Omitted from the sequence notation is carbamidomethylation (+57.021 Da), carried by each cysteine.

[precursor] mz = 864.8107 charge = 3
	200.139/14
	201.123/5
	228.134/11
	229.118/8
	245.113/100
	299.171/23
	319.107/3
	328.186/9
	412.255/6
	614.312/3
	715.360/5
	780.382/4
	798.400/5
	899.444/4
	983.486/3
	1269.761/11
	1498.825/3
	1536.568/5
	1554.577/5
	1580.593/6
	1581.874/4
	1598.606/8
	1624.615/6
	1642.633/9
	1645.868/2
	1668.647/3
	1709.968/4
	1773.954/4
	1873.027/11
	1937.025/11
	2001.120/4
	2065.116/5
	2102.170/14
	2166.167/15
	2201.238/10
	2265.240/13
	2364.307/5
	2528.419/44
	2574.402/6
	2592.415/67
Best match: DLVVTKYKM(ox)GGDIANRVLRSLVE
ID confidence: fairly confident, 90%
Modifications: oxidation on M9
Elemental formula: C113H194N32O35S
Calculated monoisotopic mass: 2591.4105 Da
Precursor error: -0.1 ppm
Matched intensity: 43%
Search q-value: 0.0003
Explained peaks:
	200.139/14 unknown
	201.123/5 a2
	228.134/11 unknown
	229.118/8 b2
	245.113/100 unknown
	299.171/23 unknown
	319.107/3 unknown
	328.186/9 b3
	412.255/6 unknown
	614.312/3 unknown
	715.360/5 unknown
	780.382/4 unknown
	798.400/5 unknown
	899.444/4 unknown
	983.486/3 unknown
	1269.761/11 y11
	1498.825/3 y14
	1536.568/5 unknown
	1554.577/5 unknown
	1580.593/6 unknown
	1581.874/4 y15-CH4SO
	1598.606/8 unknown
	1624.615/6 unknown
	1642.633/9 unknown
	1645.868/2 y15
	1668.647/3 unknown
	1709.968/4 y16-CH4SO
	1773.954/4 y16
	1873.027/11 y17-CH4SO
	1937.025/11 y17
	2001.120/4 y18-CH4SO
	2065.116/5 y18
	2102.170/14 y19-CH4SO
	2166.167/15 y19
	2201.238/10 y20-CH4SO
	2265.240/13 y20
	2364.307/5 y21
	2528.419/44 unknown
	2574.402/6 unknown
	2592.415/67 precursor

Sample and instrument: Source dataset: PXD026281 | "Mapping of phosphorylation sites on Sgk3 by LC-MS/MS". This sample is of Homo sapiens origin. Conditions of this sample: strain: HEK 293T cells (expression host); material: purified recombinant Sgk3 protein; extract: GluC digest. Enzyme: Glu-C. Mass spectrometer: Q Exactive. Note that fragments of known charge are reported as if singly charged.